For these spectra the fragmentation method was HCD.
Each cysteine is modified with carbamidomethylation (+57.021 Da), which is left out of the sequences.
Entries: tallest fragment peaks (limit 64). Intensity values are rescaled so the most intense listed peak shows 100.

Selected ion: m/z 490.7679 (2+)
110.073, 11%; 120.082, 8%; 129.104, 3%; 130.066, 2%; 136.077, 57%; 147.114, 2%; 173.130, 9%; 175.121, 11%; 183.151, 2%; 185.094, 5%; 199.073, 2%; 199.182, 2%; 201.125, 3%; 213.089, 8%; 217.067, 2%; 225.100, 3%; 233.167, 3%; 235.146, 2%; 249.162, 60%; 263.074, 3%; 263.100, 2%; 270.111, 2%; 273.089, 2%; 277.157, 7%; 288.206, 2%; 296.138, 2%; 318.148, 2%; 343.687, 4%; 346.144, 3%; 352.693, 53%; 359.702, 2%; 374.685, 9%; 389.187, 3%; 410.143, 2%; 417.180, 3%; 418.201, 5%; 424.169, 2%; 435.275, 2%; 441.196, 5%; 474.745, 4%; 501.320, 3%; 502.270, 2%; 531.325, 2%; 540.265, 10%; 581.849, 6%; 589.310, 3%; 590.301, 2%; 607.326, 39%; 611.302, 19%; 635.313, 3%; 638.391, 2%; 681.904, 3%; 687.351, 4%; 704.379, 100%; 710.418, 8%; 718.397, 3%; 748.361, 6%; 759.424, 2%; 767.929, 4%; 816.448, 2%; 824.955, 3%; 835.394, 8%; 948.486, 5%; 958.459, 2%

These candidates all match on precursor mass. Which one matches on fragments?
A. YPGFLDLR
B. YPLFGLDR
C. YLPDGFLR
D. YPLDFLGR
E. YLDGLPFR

The answer is C.

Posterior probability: 0.95
Assignments: 120.082 [imm F] | 136.077 [imm Y] | 175.121 [y1] | 185.094 [internal PD-CO] | 213.089 [internal PD] | 249.162 [a2] | 270.111 [internal PDG] | 277.157 [b2] | 288.206 [y2] | 343.687 [y6-H2O++] | 352.693 [y6++] | 417.180 [internal PDGF] | 435.275 [y3] | 589.310 [y5-H2O] | 590.301 [y5-NH3] | 607.326 [y5] | 687.351 [y6-NH3] | 704.379 [y6]